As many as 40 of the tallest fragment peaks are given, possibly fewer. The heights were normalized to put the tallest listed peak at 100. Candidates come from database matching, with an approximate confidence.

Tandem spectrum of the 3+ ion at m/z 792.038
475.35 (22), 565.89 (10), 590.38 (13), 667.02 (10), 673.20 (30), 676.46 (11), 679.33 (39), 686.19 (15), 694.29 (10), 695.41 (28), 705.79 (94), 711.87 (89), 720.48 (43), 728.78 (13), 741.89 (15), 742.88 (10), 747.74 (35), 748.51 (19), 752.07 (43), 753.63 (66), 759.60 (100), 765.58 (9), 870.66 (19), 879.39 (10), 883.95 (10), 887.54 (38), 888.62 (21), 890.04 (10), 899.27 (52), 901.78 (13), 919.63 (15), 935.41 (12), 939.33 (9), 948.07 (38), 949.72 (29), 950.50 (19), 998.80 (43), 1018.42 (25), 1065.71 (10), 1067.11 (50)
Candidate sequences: no peptide assigned

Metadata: Organisms in this study: Mus musculus and Rattus norvegicus. Multi-epitope affinity purifications with many antibodies against synaptic proteins, using solubilized mouse brain membranes, were analysed by label-free MS to map trans-synaptic protein networks; IgG and target-knockout APs serve as negative controls. Knockdown of the tetraspanin T178B in cultured neurons tested its role in the Neurexin-T178-PTPR core module. Sample conditions: material: brain membrane fraction; treatment: affinity purification with anti-NRX1A; method: Orbitrap Elite, CID top10. Protein cleavage by trypsin. Acquired with CID fragmentation. The fragment scans are low resolution (about ±0.5 m/z).